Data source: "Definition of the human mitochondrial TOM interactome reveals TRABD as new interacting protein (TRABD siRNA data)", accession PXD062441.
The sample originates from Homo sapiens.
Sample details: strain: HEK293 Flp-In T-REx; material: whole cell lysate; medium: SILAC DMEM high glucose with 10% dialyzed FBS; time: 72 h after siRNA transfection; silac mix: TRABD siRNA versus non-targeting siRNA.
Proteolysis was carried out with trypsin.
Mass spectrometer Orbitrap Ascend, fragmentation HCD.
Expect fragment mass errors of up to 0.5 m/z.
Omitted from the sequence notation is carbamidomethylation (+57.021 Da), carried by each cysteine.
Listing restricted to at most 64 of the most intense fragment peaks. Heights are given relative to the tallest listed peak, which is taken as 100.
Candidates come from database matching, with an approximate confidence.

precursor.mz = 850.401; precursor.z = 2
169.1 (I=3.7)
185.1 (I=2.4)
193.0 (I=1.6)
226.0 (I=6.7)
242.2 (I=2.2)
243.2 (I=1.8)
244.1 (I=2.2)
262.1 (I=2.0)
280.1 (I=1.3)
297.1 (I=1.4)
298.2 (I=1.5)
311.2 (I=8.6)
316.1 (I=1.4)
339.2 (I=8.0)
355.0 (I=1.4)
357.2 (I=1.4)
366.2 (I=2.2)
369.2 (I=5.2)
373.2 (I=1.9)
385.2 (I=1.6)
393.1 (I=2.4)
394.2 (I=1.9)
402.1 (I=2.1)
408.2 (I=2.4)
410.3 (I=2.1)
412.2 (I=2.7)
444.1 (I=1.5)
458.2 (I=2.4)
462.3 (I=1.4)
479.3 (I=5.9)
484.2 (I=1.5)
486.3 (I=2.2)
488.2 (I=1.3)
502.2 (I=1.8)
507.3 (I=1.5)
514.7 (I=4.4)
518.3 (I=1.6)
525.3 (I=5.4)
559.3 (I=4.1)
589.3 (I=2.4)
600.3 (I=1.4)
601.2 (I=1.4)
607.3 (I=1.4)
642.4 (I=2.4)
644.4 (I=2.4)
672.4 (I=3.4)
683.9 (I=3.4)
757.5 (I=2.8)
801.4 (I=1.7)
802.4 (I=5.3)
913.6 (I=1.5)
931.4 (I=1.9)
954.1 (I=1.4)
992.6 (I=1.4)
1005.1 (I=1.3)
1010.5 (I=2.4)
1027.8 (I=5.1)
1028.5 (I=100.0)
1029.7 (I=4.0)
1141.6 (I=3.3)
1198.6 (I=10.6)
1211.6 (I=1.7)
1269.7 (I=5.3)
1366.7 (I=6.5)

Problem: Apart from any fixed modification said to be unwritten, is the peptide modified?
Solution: Yes, the peptide bears a heavy SILAC label on R16.

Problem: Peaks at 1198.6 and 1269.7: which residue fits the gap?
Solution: The gap amounts to 71.1; the matching residue is alanine (A) at residue mass 71.0.

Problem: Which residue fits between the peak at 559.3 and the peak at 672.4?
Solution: That is a gap of 113.1, so it matches leucine or isoleucine (L/I) (residue mass 113.1).

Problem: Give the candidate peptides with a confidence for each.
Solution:
1. ADFPAGIPECGTDALR(+10): 0.99

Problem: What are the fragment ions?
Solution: b2-H2O 169.1, y1 185.1, y3 369.2, y9++ 514.7, b6 559.3, y6 642.4, a7 644.4, b7 672.4, y13++ 683.9, y14++ 757.5, y7 802.4, y9-H2O 1010.5, y9 1028.5, y9 isotope 1029.7, y10 1141.6, y11 1198.6, y12 1269.7, y13 1366.7